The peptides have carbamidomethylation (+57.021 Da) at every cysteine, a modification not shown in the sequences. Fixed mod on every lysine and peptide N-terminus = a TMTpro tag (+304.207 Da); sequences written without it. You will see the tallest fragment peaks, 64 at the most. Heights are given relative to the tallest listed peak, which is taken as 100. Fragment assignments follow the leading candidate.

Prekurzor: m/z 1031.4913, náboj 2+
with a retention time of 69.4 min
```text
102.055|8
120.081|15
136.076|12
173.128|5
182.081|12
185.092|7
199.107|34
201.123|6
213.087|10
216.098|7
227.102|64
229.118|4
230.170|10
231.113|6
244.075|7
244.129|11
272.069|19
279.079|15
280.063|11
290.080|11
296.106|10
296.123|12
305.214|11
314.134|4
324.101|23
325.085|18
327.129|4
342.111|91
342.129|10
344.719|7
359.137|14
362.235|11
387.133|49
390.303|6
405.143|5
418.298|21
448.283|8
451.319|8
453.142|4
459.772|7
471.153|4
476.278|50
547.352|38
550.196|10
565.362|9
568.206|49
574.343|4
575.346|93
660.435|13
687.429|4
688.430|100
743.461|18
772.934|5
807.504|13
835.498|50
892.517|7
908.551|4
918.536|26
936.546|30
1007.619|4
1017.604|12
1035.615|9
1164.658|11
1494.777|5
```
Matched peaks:
| m/z | ion |
|---|---|
| 102.055 | immonium E |
| 120.081 | immonium F |
| 136.076 | immonium Y |
| 173.128 | int(TV-CO) |
| 182.081 | y1 |
| 185.092 | int(DP-CO) |
| 199.107 | int(PE-CO) |
| 201.123 | int(TV) |
| 213.087 | int(DP) |
| 216.098 | int(NT) |
| 227.102 | int(PE) |
| 229.118 | int(VE) |
| 272.069 | int(EC-H2O) |
| 290.080 | int(EC) |
| 296.123 | int(TDP-H2O) |
| 305.214 | cleaved tag |
| 314.134 | int(TDP) |
| 324.101 | y2-H2O |
| 342.111 | y2 |
| 342.129 | int(DPE) |
| 362.235 | b1 |
| 387.133 | int(PEC) |
| 448.283 | a2 |
| 453.142 | y3-H2O |
| 471.153 | y3 |
| 476.278 | b2 |
| 547.352 | a3 |
| 550.196 | y4-H2O |
| 568.206 | y4 |
| 575.346 | b3 |
| 660.435 | a4 |
| 688.430 | b4 |
| 807.504 | a5 |
| 835.498 | b5 |
| 908.551 | a6 |
| 918.536 | b6-H2O |
| 936.546 | b6 |
| 1007.619 | a7 |
| 1017.604 | b7-H2O |
| 1035.615 | b7 |
| 1164.658 | b8 |
| 1494.777 | b11 |
Match: GNVLFTVENTDPECY
Estimated probability: 99%
Modifications: only the fixed ones; Formula: C84[13C]7H137N19[15N]2O31S; Backbone bonds with an ion: 12 of 14; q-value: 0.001; Cleavage: one end was not made by the enzyme

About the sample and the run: Sample from Homo sapiens. Sample conditions: strain: PC3; fraction: 7. Cleaved with trypsin. The peptide ions were fragmented by HCD; the mass spectrometer was Q Exactive.